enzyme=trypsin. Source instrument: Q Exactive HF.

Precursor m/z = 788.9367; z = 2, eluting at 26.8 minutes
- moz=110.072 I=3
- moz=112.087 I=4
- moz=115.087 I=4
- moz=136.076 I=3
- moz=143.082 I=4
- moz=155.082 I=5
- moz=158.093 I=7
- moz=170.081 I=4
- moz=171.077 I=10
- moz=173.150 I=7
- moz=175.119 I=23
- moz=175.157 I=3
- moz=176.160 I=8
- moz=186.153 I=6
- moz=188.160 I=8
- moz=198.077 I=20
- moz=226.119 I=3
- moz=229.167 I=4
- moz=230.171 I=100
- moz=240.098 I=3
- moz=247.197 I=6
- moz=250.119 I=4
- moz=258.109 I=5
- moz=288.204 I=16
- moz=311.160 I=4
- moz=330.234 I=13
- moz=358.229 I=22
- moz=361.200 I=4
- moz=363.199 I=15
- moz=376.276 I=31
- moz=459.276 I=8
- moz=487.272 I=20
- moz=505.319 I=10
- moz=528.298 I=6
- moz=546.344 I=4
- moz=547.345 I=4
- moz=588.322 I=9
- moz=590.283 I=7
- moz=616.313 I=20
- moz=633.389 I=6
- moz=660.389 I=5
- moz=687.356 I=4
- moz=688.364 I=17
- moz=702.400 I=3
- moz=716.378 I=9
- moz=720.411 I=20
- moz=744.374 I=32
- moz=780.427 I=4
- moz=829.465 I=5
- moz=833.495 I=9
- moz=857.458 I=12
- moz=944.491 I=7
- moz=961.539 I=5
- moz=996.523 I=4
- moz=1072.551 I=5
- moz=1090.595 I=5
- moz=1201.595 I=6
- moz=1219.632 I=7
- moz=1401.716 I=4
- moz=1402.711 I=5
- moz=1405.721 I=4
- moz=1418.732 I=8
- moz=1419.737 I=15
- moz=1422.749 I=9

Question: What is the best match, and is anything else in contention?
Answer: (tmt)-QEEQLSQEK(tmt)
Assignment confidence: 99%

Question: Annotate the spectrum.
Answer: 376.276 [y1 +K(tmt)], 505.319 [y2 +E], 720.411 [y4 +SQ], 833.495 [y5 +L], 1090.595 [y7 +EQ], 1219.632 [y8 +E], 358.229 [b1 +(tmt)-Q], 487.272 [b2 +E], 616.313 [b3 +E], 744.374 [b4 +Q], 857.458 [b5 +L], 944.491 [b6 +S], 1072.551 [b7 +Q], 1201.595 [b8 +E], 702.400 [y4-18], 330.234 [a1], 459.276 [a2], 588.322 [a3], 716.378 [a4], 829.465 [a5], 780.427 [parent-17^2], 230.171 [cleaved tag]

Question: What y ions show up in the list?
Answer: y1, y2, y4, y5, y7 and y8.